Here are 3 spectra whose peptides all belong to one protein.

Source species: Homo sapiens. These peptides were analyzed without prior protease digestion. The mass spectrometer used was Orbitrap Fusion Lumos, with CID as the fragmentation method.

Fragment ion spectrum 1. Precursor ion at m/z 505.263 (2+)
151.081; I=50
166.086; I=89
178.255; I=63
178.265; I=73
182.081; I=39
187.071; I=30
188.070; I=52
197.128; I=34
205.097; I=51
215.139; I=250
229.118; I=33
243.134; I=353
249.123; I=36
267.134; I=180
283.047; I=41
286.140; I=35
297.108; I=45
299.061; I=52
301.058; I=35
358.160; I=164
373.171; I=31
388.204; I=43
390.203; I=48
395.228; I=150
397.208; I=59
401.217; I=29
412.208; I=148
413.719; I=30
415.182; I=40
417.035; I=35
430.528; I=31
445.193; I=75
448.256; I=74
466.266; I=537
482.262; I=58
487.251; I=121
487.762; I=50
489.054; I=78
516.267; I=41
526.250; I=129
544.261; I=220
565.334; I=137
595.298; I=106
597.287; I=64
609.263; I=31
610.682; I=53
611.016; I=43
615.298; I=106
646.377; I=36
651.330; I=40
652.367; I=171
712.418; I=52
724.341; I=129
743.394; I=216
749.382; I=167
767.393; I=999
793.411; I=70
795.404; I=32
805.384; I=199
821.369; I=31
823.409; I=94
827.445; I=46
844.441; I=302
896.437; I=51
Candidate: LEDSVAKTF
Match probability: 0.99
Fragment ions: {"y1": 166.086, "a2": 215.139, "b2": 243.134, "y2-18": 249.123, "y2": 267.134, "b3": 358.160, "internal-DSVA": 373.171, "y3": 395.228, "b8-18(2+)": 413.719, "b4": 445.193, "y4-18": 448.256, "y4": 466.266, "a5": 516.267, "b5-18": 526.250, "b5": 544.261, "y5": 565.334, "b6-18": 597.287, "b6": 615.298, "y6": 652.367, "b7": 743.394, "y7-18": 749.382, "y7": 767.393, "b8": 844.441, "y8": 896.437}

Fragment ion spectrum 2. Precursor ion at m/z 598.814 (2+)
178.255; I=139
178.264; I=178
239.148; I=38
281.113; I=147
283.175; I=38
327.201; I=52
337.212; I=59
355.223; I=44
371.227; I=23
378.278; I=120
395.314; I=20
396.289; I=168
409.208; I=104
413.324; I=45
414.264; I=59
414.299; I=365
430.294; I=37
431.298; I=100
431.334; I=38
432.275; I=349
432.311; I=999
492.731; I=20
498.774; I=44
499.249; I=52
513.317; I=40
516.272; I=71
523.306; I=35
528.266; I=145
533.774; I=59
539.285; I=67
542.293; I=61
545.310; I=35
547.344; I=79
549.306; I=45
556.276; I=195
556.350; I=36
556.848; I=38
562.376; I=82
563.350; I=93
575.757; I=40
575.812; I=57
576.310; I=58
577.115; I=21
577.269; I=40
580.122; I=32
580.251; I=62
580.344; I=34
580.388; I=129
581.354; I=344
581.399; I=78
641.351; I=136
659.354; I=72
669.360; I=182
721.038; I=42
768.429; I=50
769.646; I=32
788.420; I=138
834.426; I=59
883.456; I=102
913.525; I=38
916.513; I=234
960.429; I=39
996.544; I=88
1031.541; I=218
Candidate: AEIDVIFKDF
Match probability: 0.99
Fragment ions: {"y2": 281.113, "y3": 409.208, "y8(2+)": 498.774, "b9(2+)": 516.272, "b5": 528.266, "y4": 556.276, "b6": 641.351, "y5": 669.360, "y6": 768.429, "b7": 788.420, "y7": 883.456, "b8": 916.513, "y8": 996.544, "b9": 1031.541}

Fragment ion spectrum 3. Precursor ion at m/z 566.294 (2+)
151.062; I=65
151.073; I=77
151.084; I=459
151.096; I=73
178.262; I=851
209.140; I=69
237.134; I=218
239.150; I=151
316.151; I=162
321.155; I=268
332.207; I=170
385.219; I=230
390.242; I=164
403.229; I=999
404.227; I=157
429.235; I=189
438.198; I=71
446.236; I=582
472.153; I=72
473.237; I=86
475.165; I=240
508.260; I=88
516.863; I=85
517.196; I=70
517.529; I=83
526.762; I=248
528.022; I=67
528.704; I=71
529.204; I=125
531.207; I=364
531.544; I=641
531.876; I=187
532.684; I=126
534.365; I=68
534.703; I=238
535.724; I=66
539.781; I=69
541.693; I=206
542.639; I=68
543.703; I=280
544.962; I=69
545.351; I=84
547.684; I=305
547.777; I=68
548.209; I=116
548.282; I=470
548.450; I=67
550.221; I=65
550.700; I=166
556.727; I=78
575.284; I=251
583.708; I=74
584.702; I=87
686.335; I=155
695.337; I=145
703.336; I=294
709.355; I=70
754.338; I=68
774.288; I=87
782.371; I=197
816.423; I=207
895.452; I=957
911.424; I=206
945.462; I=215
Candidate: HVISYEVER
Match probability: 0.98
Fragment ions: {"a2": 209.140, "b2": 237.134, "b3-18": 332.207, "y3-18": 385.219, "y3": 403.229, "y5": 695.337, "y6": 782.371, "y7": 895.452}
Apparently also in the isolation window: SVEIQEPSSR/2 at m/z 566.29, with b3 316.151, b4 429.235, y4 446.236, b6 686.335, y6 703.336, y7 816.423, y8 945.462

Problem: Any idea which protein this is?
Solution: E3 ubiquitin-protein ligase RNF213 (RNF213, Q63HN8).